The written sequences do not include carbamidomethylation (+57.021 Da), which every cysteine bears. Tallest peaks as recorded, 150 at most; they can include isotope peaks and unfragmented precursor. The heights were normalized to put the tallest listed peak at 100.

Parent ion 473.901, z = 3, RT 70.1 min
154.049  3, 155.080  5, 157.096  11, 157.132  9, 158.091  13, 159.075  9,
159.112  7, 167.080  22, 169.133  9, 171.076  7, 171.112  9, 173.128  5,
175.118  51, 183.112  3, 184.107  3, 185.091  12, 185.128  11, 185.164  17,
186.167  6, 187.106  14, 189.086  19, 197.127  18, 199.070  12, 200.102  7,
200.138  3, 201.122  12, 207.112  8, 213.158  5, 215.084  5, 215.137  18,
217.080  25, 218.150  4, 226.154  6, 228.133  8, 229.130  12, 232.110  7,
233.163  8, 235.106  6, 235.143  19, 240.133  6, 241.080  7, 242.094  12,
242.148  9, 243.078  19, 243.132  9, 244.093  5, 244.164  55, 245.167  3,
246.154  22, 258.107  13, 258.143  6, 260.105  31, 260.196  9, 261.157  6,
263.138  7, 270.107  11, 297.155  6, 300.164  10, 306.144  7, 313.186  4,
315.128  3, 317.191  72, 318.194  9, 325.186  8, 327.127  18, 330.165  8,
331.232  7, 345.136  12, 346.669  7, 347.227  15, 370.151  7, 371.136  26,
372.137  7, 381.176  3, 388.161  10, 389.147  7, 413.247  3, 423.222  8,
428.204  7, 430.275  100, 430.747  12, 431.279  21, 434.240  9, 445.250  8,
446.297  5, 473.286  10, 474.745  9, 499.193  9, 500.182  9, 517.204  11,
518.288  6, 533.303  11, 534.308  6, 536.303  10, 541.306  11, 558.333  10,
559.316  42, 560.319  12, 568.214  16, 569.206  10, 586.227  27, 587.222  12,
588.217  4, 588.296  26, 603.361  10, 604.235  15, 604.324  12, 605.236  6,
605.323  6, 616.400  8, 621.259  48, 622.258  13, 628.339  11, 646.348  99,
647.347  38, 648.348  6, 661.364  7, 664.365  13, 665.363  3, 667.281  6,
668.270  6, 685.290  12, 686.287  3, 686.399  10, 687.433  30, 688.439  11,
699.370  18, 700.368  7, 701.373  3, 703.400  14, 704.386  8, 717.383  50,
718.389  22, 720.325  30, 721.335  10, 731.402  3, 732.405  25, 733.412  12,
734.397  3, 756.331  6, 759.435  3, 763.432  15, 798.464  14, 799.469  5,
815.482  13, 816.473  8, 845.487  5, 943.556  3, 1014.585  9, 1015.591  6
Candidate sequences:
* QMQESVASELAAR (99%)
Molecular formula: C57H98N18O22S; Calculated monoisotopic mass: 1418.6824 Da; Precursor neutral mass: 1418.681 Da; Order not fixed by the main ion series: Q1-M2
Annotation: 430.28 y4+ | 646.35 y6+ | 317.19 y3+ | 175.12 y1+ | 717.38 y7+ | 559.32 y5+ | 647.35 y6+ iso1 | 260.11 b2+ | 586.23 b5-H2O+ | 371.14 b3-NH3+ | 217.08 internal ES | 246.15 y2+ | 718.39 y7+ iso1 | 431.28 y4+ iso1 | 243.08 b2-NH3+ | 189.09 internal ES-CO | 215.14 internal EL-CO | 699.37 y7-H2O+ | 327.13 internal QES-H2O | 604.24 b5+ | 187.11 internal SV | 258.11 internal QE | 158.09 y1-NH3+ | 560.32 y5+ iso1 | 685.29 b6-H2O+ | 229.13 y2-NH3+ | 199.07 internal ES-H2O | 242.09 b2-H2O+ | 345.14 internal QES | 517.20 b4+ | 185.13 internal LA | 541.31 y5-H2O+ | 628.34 y6-H2O+ | 388.16 b3+ | 300.16 y3-NH3+ | 159.08 internal AS | 318.19 y3+ iso1 | 500.18 b4-NH3+ | 243.13 internal EL | 171.11 internal VA | 499.19 b4-H2O+ | 157.13 internal LA-CO | 330.17 internal SEL | 159.11 internal SV-CO | 372.14 b3-NH3+ iso1 | 389.15 internal MQE | 232.11 a2+ | 700.37 y7-H2O+ iso1 | 370.15 b3-H2O+ | 648.35 y6+ iso2 | 756.33 b7-H2O+ | 258.14 internal SVA | 605.24 b5+ iso1 | 240.13 internal SVA-H2O | 413.25 y4-NH3+ | 686.29 b6-H2O+ iso1 | 701.37 y7-H2O+ iso2

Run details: Protein digestion was performed with trypsin. Precursors were fragmented using HCD; instrument: Q Exactive.